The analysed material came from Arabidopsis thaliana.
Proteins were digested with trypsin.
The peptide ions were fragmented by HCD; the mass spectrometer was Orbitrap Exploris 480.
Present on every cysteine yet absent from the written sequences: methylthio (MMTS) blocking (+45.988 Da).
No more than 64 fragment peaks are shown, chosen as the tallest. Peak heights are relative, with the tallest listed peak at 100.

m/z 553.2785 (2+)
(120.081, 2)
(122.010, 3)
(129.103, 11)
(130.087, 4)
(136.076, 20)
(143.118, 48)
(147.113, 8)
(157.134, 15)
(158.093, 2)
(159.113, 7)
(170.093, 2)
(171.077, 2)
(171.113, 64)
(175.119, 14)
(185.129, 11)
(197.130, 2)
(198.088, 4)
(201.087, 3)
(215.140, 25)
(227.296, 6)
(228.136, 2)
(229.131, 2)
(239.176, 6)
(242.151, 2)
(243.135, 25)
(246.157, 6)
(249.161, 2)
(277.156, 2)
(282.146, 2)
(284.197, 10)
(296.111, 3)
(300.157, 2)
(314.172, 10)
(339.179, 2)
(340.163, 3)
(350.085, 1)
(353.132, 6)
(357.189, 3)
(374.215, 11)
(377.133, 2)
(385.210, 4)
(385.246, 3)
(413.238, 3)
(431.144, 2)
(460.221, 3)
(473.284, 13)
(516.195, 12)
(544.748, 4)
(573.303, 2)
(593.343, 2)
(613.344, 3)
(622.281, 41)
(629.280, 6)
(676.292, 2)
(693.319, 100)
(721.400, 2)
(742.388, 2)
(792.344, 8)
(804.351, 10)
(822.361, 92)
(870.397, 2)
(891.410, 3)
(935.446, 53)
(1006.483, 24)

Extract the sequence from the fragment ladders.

Precursor at m/z 553.2785 and 2+, hence neutral mass 1104.542 Da.

y series, read from the C-terminus, beginning at water plus a proton (19.018):
y1 175.119: +156.101 = R
y2 246.157: +71.038 = A
y3 374.215: +128.058 = Q
y4 473.284: +99.069 = V
y5 622.281: +148.997 = C(+45.99)
y6 693.319: +71.038 = A
y7 822.361: +129.042 = E
y8 935.446: +113.085 = L/I
y9 1006.483: +71.037 = A
Last y -> MH+ (whole peptide): 99.07 = V

The b ions, taken from the N-terminus, build up from a proton (1.007):
b2 171.113: +170.106 = a gap that could be A + V, or G + L/I
b3 284.197: +113.084 = L/I
b4 413.238: +129.041 = E

The matching peptide is VALEACVQAR; 1104.542 Da is its calculated mass. Telling L from I takes more than these masses.

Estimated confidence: firm
Interpreted peaks:
693.319  y6
822.361  y7
171.113  b2
935.446  y8
143.118  a2
622.281  y5
215.140  LE-CO internal
243.135  LE internal
1006.483  y9
157.134  AL-CO internal
175.119  y1
473.284  y4
185.129  AL internal
374.215  y3
804.351  y7-H2O
284.197  b3
314.172  ALE internal
246.157  y2
385.210  ALEA internal
357.189  y3-NH3
413.238  b4
385.246  a4
201.087  EA internal
676.292  y6-NH3
158.093  y1-NH3
228.136  VQ internal
377.133  CVQ internal
229.131  y2-NH3
350.085  EAC internal